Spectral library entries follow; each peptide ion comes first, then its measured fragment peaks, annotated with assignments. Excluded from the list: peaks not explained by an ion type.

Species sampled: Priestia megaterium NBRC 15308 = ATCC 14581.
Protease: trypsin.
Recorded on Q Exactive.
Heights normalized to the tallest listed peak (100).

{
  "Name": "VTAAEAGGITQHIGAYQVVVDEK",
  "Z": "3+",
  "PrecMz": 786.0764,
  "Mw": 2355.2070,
  "mass": [173.092, 173.128, 183.078, 183.113, 199.144, 201.087, 201.123, 226.119, 244.129, 254.150, 258.145, 272.124, 272.160, 276.155, 292.128, 343.197, 367.170, 373.171, 391.181, 472.240, 490.251, 589.318, 688.385, 799.421, 816.442, 907.474, 979.502, 998.506, 1050.547, 1069.546, 1107.567, 1220.652, 1357.717, 1468.741, 1586.814, 1884.969],
  "height": [30, 40, 8, 100, 8, 29, 26, 7, 18, 77, 71, 32, 14, 62, 14, 11, 13, 18, 49, 10, 59, 49, 20, 8, 8, 13, 25, 14, 15, 8, 88, 31, 44, 13, 8, 10],
  "ann": ["internal TA", "a2", "internal AE-H2O", "b2-H2O", "internal VV", "internal AE", "b2", "internal TAA-H2O", "internal TAA", "b3-H2O", "y2-H2O", "internal AAE", "b3", "y2", "internal YQ", "b4", "internal TQH", "y3-H2O", "y3", "b5", "y4", "y5", "y6", "y7-NH3", "y7", "y17^2+", "y8", "y19-H2O^2+", "y9", "y21-H2O^2+", "y10", "y11", "y12", "y13-NH3", "y14", "y18"]
}
P(correct): 99%

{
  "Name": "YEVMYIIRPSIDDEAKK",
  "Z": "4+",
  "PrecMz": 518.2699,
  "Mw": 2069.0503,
  "mass": [147.113, 265.118, 275.207, 293.112, 329.181, 346.244, 383.276, 392.181, 457.277, 475.288, 546.340, 590.315, 705.342, 1002.511, 1271.692, 1384.778, 1547.840, 1678.877],
  "height": [23, 100, 15, 73, 5, 18, 8, 15, 7, 13, 11, 12, 5, 12, 22, 25, 35, 9],
  "ann": ["y1", "a2", "y2", "b2", "internal EAK", "y3", "internal IIR", "b3", "y4-H2O", "y4", "internal YIIR", "y5", "y6", "y9", "y11", "y12", "y13", "y14"]
}
P(correct): 99%